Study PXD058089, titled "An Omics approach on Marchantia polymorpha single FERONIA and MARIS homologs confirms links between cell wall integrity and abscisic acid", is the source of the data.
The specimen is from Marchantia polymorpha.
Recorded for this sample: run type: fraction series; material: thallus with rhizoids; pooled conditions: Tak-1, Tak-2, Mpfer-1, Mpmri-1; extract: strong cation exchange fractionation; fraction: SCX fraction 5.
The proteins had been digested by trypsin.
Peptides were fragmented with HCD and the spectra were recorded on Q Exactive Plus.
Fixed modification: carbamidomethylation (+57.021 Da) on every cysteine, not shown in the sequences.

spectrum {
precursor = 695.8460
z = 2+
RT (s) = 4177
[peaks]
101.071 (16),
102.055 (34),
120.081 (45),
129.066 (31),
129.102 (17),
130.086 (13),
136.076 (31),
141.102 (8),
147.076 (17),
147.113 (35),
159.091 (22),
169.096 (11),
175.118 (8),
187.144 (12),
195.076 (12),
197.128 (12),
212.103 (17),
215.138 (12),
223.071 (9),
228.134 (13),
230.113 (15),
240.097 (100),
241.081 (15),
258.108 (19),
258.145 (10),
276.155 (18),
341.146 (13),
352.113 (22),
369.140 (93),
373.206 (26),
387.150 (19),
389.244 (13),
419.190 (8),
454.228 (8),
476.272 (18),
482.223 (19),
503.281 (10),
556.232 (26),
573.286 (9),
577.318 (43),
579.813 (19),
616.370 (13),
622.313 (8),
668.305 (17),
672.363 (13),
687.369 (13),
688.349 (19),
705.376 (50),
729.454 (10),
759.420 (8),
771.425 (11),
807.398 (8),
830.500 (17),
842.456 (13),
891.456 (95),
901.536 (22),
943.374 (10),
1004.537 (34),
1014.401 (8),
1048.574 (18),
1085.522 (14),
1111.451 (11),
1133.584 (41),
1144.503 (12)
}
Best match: EQELWQTSLEK [0.99]
Modifications: none
Chemical formula: C61H95N15O22
Monoisotopic mass: 1389.6776 Da
Error: -0.1 ppm
Matched intensity: 57%
Backbone bonds with an ion: 8 of 10
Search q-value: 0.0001
Neutral mass: 1389.677 Da
Order not fixed by the main ion series: E1-Q2, S8-L9
Ions assigned:
- 101.071: imm. Q
- 102.055: a1
- 129.102: y1-H2O
- 130.086: y1-NH3
- 147.113: y1
- 159.091: imm. W
- 230.113: a2
- 240.097: b2-H2O
- 241.081: b2-NH3
- 258.108: b2
- 258.145: y2-H2O
- 276.155: y2
- 369.140: b3-H2O
- 387.150: b3
- 476.272: y4
- 482.223: b4-H2O
- 577.318: y5
- 622.313: y10-H2O²⁺
- 668.305: b5-H2O
- 687.369: y6-H2O
- 688.349: y6-NH3
- 705.376: y6
- 891.456: y7
- 1004.537: y8
- 1133.584: y9